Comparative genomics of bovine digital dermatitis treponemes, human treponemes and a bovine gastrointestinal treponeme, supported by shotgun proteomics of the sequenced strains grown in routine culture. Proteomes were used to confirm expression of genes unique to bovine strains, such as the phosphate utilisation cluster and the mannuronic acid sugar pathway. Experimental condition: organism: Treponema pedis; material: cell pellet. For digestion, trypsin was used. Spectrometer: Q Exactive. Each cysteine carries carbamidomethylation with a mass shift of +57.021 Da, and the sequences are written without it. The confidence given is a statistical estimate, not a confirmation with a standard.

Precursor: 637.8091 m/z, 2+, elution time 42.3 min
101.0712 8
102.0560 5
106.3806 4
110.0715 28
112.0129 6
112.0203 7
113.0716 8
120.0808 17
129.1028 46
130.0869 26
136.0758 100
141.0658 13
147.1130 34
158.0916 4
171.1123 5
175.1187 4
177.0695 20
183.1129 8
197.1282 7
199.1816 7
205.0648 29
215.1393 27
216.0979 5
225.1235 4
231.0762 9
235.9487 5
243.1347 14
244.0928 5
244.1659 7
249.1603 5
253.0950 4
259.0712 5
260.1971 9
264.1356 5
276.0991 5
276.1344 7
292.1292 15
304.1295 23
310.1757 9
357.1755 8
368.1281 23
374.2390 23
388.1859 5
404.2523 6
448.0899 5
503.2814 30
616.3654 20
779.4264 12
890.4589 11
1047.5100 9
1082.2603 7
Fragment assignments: Imm-Y at 136.0758 | y1-H2O at 129.1028 | y1 at 147.1130 | y4 at 503.2814 | b2 at 205.0648 | int. IE-CO at 215.1393 | y1-NH3 at 130.0869 | b3 at 368.1281 | y3 at 374.2390 | b3-CH4SO at 304.1295 | a2 at 177.0695 | y5 at 616.3654 | int. YQ at 292.1292 | int. IE at 243.1347 | b2-CH4SO at 141.0658 | y6 at 779.4264 | y7-NH3 at 890.4589 | y2 at 260.1971 | int. IEN at 357.1755 | Imm-Q at 101.0712 | int. EN-CO at 216.0979 | int. EN at 244.0928 | Imm-E at 102.0560 | int. YQ-CO at 264.1356 | int. IE-H2O at 225.1235
Interpretation: M[+15.9949]GYQYIENLK
Reliability: confident, 99%
Formula: C57H87N13O18S | Monoisotopic mass: 1273.6013 Da | Bonds covered: 8 of 9 | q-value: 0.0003 | Order taken from the database: M1-G2